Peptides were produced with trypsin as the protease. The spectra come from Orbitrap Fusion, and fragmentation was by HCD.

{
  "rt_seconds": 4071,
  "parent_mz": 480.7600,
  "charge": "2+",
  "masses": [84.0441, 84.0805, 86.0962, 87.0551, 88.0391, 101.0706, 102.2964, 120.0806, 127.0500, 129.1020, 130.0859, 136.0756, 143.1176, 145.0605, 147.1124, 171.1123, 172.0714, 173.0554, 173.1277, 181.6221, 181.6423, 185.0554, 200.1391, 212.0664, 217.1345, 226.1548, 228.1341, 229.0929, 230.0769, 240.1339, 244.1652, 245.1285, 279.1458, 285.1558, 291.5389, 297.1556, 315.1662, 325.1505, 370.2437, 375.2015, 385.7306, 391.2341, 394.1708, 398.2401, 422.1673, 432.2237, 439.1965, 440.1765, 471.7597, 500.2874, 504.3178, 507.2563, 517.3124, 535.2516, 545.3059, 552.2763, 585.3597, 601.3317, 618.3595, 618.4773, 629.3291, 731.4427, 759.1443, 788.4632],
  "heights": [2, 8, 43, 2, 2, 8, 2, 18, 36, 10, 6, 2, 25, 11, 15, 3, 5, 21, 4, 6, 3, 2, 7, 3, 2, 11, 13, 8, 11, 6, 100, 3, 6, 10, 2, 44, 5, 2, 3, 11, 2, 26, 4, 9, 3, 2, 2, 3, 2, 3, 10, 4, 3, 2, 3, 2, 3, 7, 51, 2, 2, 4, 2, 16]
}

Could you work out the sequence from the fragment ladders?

The neutral mass is 959.505 Da for the 2+ precursor at m/z 480.7600.

y-ion series, C-terminus onward, starting at 19.018 (water plus a proton):
y1 147.1124: +128.0946 = K
y2 244.1652: +97.0528 = P
y3 391.2341: +147.0689 = F
y4 504.3178: +113.0837 = L/I
y5 618.3595: +114.0417 = N
y6 731.4427: +113.0832 = L/I
y7 788.4632: +57.0205 = G
The last y ion falls 172.05 short of MH+, which corresponds to a gap that fits D + G (order open)

Take a proton (1.007) as the start and read the b series from the N-terminus:
b2 173.0554: +172.0481 = a gap that fits D + G (order open)
b3 230.0769: +57.0215 = G

Reading, N- to C-terminus: [172.0481 Da]GLNLFPK (unresolved stretches are given as masses). Leu and Ile weigh the same, so both are written L.

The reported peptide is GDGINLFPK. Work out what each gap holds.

172.0481 Da is GD, whose residues add up to 172.048.
Total: 959.508 Da calculated, 959.505 Da from the precursor.

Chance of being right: 0.99
Ion assignments:
147.11	y_1
244.17	y_2
391.23	y_3
504.32	y_4
618.36	y_5
731.44	y_6
788.46	y_7
173.06	b_2
230.08	b_3
129.10	y_1-H2O
130.09	y_1-NH3
226.15	y_2-H2O
601.33	y_5-NH3
212.07	b_3-H2O
325.15	b_4-H2O
439.20	b_5-H2O
440.18	b_5-NH3
552.28	b_6-H2O
145.06	a_2
471.76	prec-H2O^2
143.12	GI-CO internal
171.11	GI internal
200.14	IN-CO internal
217.13	FP-CO internal
228.13	IN internal
245.13	FP internal
285.16	GIN internal
375.20	NLF internal
398.24	GINL internal
84.08	imm K-NH3
86.10	imm L/I
87.06	imm N
88.04	imm D
120.08	imm F